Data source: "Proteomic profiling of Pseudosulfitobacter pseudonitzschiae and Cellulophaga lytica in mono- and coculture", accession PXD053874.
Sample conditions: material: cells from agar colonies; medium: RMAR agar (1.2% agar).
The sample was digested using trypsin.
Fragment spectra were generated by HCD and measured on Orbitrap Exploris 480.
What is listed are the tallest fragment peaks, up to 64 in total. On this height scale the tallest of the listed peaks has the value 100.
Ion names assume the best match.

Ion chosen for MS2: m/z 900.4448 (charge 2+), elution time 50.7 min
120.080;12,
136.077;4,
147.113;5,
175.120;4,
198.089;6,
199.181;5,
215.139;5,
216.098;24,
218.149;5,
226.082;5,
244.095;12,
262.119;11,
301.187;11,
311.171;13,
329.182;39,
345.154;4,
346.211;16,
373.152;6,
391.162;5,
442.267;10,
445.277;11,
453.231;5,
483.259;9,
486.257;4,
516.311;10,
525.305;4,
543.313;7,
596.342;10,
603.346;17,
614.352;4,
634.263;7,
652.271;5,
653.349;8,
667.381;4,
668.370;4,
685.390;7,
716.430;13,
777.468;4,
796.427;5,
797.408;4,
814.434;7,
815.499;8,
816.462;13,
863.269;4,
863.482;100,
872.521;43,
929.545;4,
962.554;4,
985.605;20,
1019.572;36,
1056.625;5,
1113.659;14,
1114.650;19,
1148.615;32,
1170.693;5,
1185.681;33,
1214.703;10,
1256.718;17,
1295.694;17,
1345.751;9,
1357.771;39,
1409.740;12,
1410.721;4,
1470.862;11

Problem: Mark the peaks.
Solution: y1 175.12, y3 453.23, y5 653.35, y7 863.48, y8 962.55, y9 1019.57, y10 1148.62, y11 1295.69, y12 1409.74, b2 244.10, b3 391.16, b5 652.27, b2-H2O 226.08, b3-H2O 373.15, b5-H2O 634.26, a2 216.10, Imm-F 120.08

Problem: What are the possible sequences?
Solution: ENFNFEGVPISLFMR 99%
Probable second peptide in the scan: NTLITAAEIGVLSAVGAAK, 2+, precursor 900.02. Ions: y1 147.11, y2 218.15, b3 329.18, y4 346.21, b4 442.27, y5 445.28, b5 543.31, y7 603.35, b6 614.35, b7 685.39, y8 716.43, b8 814.43, y9 815.50, y10 872.52, y11 985.61, y12 1114.65, y13 1185.68, y14 1256.72, y15 1357.77, y16 1470.86